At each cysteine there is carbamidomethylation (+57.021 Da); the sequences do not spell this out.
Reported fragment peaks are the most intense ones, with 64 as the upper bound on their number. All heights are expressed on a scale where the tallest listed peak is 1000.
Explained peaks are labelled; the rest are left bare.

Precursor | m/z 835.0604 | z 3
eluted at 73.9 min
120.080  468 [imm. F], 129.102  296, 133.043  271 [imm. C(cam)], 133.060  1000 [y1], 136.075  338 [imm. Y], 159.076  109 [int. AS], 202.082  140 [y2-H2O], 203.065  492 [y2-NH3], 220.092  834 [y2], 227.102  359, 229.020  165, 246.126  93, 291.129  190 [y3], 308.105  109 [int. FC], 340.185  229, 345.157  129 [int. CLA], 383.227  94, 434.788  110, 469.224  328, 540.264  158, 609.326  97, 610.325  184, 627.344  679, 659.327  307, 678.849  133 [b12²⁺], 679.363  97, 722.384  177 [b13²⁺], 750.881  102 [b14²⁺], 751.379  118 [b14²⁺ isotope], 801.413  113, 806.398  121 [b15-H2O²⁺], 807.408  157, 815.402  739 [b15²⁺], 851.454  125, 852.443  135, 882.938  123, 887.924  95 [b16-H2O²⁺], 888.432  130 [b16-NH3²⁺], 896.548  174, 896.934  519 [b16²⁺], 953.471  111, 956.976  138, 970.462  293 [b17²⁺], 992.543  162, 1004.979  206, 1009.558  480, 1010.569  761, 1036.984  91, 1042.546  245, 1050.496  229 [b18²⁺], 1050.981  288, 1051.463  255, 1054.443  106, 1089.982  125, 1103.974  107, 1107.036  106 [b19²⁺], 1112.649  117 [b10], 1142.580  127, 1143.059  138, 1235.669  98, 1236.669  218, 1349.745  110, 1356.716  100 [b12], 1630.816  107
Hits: {"KALRITNVSEEDSGEYFCLASN": "99%"}
Monoisotopic mass: 2502.1697 Da
Bond coverage: 11 of 21
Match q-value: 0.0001
Protein: Neurofascin (NFASC, O94856)
Protein's organism: Homo sapiens
Measured neutral mass: 2502.159 Da
Order taken from the database: K1-E10, E11-D12

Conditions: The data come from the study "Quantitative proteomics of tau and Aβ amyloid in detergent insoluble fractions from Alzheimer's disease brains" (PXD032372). The biological source of the sample is Homo sapiens. Recorded for this sample: material: frontal cortex; clinical group: Alzheimer's disease. Peptides were generated by digestion with Lys-N. The spectra come from Orbitrap Eclipse, and fragmentation was by HCD.